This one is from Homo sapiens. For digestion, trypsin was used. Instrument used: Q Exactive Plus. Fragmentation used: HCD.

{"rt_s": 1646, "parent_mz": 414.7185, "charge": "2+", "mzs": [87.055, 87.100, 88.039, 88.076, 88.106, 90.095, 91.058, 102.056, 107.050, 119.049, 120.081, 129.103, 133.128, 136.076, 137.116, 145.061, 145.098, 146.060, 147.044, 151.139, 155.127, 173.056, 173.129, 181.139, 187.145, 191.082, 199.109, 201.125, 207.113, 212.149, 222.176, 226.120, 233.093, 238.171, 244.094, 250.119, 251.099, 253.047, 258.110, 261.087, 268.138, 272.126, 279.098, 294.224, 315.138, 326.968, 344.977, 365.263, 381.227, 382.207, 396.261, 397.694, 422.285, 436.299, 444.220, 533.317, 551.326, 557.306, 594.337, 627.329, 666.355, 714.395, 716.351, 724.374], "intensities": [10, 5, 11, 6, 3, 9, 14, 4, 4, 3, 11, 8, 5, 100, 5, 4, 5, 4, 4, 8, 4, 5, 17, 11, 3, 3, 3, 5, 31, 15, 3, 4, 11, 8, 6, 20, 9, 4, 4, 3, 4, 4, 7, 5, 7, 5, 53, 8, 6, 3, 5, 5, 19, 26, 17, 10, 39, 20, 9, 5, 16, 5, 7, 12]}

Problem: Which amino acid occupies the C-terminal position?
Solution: R = arginine.

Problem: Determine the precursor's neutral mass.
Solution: 827.422 Da, from (m/z − 1.00728) × 2.

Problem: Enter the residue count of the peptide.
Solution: 7 amino acid residues.

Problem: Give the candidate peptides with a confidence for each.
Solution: NYDAALR(+6.02) (99%)

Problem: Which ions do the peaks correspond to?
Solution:
87.055,a1
88.039,immonium D
136.076,immonium Y
181.139,y1
250.119,a2
258.110,internal DAA
261.087,b2-NH3
294.224,y2
365.263,y3
436.299,y4
533.317,y5-H2O
551.326,y5
714.395,y6

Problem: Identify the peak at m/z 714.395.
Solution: m/z 714.395 is assigned as y6, that is, the last 6 residues (YDAALR), charge 1+.

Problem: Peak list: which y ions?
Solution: y1, y2, y3, y4, y5 and y6.